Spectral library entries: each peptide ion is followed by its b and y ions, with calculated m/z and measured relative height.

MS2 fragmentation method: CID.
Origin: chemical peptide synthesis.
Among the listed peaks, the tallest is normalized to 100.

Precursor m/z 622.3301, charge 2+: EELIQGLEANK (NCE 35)
259.092 <7> [b2]
261.156 <5> [y2]
332.193 <12> [y3]
372.177 <13> [b3]
380.203 <2> [y7^2]
436.745 <8> [y8^2]
461.235 <43> [y4]
485.261 <15> [b4]
493.287 <9> [y9^2]
557.809 <2> [y10^2]
574.320 <8> [y5]
613.319 <21> [b5]
631.341 <94> [y6]
670.341 <3> [b6]
759.400 <100> [y7]
783.425 <11> [b7]
872.484 <27> [y8]
912.467 <7> [b8]
983.504 <4> [b9]
985.568 <18> [y9]
1097.547 <5> [b10]

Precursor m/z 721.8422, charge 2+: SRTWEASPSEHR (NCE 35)
244.140 <4> [b2]
312.178 <53> [y2]
345.188 <5> [b3]
441.220 <1> [y3]
528.253 <1> [y4]
531.267 <4> [b4]
549.752 <2> [y9^2]
566.257 <1> [b10^2]
600.276 <3> [y10^2]
625.305 <24> [y5]
634.786 <4> [b11^2]
660.310 <38> [b5]
678.326 <5> [y11^2]
712.337 <86> [y6]
731.347 <5> [b6]
783.374 <51> [y7]
818.379 <12> [b7]
912.417 <10> [y8]
915.432 <1> [b8]
1002.464 <6> [b9]
1098.496 <13> [y9]
1131.506 <100> [b10]
1199.544 <15> [y10]
1268.565 <40> [b11]

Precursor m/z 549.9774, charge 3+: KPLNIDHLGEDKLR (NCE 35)
175.119 <4> [y1]
226.155 <3> [b2]
227.145 <1> [b4^2]
288.203 <3> [y2]
339.239 <1> [b3]
341.200 <4> [b6^2]
359.198 <4> [y6^2]
409.730 <13> [b7^2]
415.740 <13> [y7^2]
416.298 <16> [y3]
453.282 <3> [b4]
466.272 <15> [b8^2]
484.270 <36> [y8^2]
494.782 <7> [b9^2]
531.325 <15> [y4]
541.783 <40> [y9^2]
559.304 <1> [b10^2]
566.366 <1> [b5]
598.325 <4> [y10^2]
616.817 <6> [b11^2]
655.347 <16> [y11^2]
660.367 <6> [y5]
680.865 <3> [b12^2]
681.393 <15> [b6]
711.889 <12> [y12^2]
717.389 <46> [y6]
737.407 <3> [b13^2]
760.415 <100> [y13^2]
818.452 <12> [b7]
830.473 <9> [y7]
931.536 <3> [b8]
967.532 <3> [y8]

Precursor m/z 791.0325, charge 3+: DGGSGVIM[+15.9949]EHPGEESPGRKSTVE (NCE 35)
317.109 <1> [b4]
374.131 <1> [b5]
437.243 <6> [y8^2]
473.199 <4> [b6]
480.759 <7> [y9^2]
545.280 <3> [y10^2]
586.283 <2> [b7]
638.312 <2> [y12^2]
686.839 <19> [y13^2]
755.368 <16> [y14^2]
819.890 <14> [y15^2]
862.361 <5> [b9]
873.479 <4> [y8]
893.407 <46> [y16^2]
949.949 <100> [y17^2]
960.511 <2> [y9]
968.945 <2> [b19^2]
999.420 <19> [b10]
1027.994 <30> [y19^2]
1062.984 <1> [b21^2]
1071.510 <6> [y20^2]
1089.553 <2> [y10]
1100.021 <2> [y21^2]
1112.519 <2> [b22^2]
1372.670 <3> [y13]
1411.579 <1> [b14]

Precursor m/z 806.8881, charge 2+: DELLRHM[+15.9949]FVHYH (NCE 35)
319.140 <17> [y2]
456.199 <17> [y3]
555.267 <7> [y4]
579.292 <7> [b9^2]
627.346 <10> [b5]
628.311 <7> [y9^2]
647.822 <47> [b10^2]
684.853 <20> [y10^2]
702.336 <10> [y5]
729.353 <100> [b11^2]
749.375 <60> [y11^2]
764.405 <20> [b6]
849.371 <3> [y6]
911.440 <10> [b7]
986.430 <10> [y7]
1058.509 <10> [b8]
1157.577 <37> [b9]
1294.636 <23> [b10]
1457.699 <17> [b11]

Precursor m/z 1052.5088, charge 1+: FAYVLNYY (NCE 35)
345.145 <3> [y2]
382.176 <6> [b3]
459.187 <1> [y3]
481.245 <10> [b4]
572.271 <10> [y4]
594.329 <22> [b5]
671.340 <7> [y5]
708.372 <25> [b6]
834.403 <9> [y6]
871.435 <100> [b7]

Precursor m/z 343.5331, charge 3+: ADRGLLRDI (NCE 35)
132.102 <2> [y1]
187.071 <4> [b2]
247.129 <4> [y2]
257.143 <31> [b5^2]
258.661 <40> [y4^2]
313.685 <15> [b6^2]
315.203 <4> [y5^2]
391.735 <10> [b7^2]
400.194 <4> [b4]
403.230 <54> [y3]
421.764 <21> [y7^2]
449.249 <46> [b8^2]
479.277 <56> [y8^2]
513.278 <27> [b5]
516.314 <100> [y4]

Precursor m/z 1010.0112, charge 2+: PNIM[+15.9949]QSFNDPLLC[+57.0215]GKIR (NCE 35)
472.222 <2> [b4]
473.319 <2> [y4]
536.303 <1> [y9^2]
593.324 <1> [y10^2]
600.281 <2> [b5]
633.350 <7> [y5]
687.313 <1> [b6]
746.434 <5> [y6]
774.404 <1> [y13^2]
834.381 <3> [b7]
847.921 <3> [y14^2]
859.518 <2> [y7]
904.463 <8> [y15^2]
922.955 <4> [b16^2]
948.424 <3> [b8]
956.571 <100> [y8]
961.485 <2> [y16^2]
1063.451 <36> [b9]
1071.598 <5> [y9]
1185.641 <6> [y10]
1273.588 <2> [b11]
1332.709 <5> [y11]
1386.672 <2> [b12]
1419.741 <8> [y12]
1547.800 <3> [y13]
1694.835 <1> [y14]
1844.903 <2> [b16]

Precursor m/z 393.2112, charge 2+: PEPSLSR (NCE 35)
227.103 <42> [b2]
280.164 <8> [y5^2]
559.320 <100> [y5]
688.362 <2> [y6]

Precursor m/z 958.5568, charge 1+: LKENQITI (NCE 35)
371.229 <2> [b3]
474.292 <1> [y4]
485.272 <14> [b4]
588.335 <2> [y5]
613.330 <15> [b5]
717.378 <1> [y6]
726.414 <100> [b6]
827.462 <50> [b7]
845.473 <15> [y7]

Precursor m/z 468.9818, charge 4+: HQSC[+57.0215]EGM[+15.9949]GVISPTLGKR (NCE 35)
321.619 <3> [b5^2]
324.206 <2> [y9^3]
336.214 <2> [y6^2]
343.213 <4> [y10^3]
350.129 <7> [b6^2]
353.157 <2> [b3]
360.235 <1> [y3]
379.730 <8> [y7^2]
392.225 <15> [y11^3]
411.232 <16> [y12^3]
423.647 <24> [b7^2]
436.272 <81> [y8^2]
452.158 <7> [b8^2]
454.247 <3> [y13^3]
485.806 <9> [y9^2]
501.692 <26> [b9^2]
513.187 <5> [b4]
514.317 <100> [y10^2]
558.234 <2> [b10^2]
566.936 <2> [b16^3]
579.287 <1> [y16^3]
587.834 <9> [y11^2]
616.345 <11> [y12^2]
642.230 <5> [b5]
671.420 <1> [y6]
680.866 <1> [y13^2]
699.252 <9> [b6]
846.287 <2> [b7]
903.308 <3> [b8]

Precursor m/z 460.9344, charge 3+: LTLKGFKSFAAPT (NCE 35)
215.139 <6> [b2]
217.118 <24> [y2]
288.155 <9> [y3]
394.755 <6> [b7^2]
547.324 <9> [b10^2]
582.842 <100> [b11^2]
583.832 <94> [y11^2]
631.369 <6> [b12^2]
660.408 <6> [b6]
788.503 <6> [b7]

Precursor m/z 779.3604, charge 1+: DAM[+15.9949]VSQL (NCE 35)
260.160 <1> [y2]
334.107 <38> [b3]
347.193 <3> [y3]
433.175 <57> [b4]
446.261 <11> [y4]
520.207 <57> [b5]
593.296 <15> [y5]
648.266 <100> [b6]
664.333 <2> [y6]

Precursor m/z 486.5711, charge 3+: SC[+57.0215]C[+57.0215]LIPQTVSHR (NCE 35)
175.119 <2> [y1]
248.070 <11> [b2]
249.643 <1> [y4^2]
312.178 <2> [y2]
399.210 <6> [y3]
408.101 <6> [b3]
412.722 <45> [y7^2]
469.264 <11> [y8^2]
498.278 <5> [y4]
521.185 <8> [b4]
525.806 <16> [y9^2]
599.326 <9> [y5]
605.822 <100> [y10^2]
634.269 <11> [b5]
727.385 <1> [y6]
824.437 <10> [y7]
859.380 <1> [b7]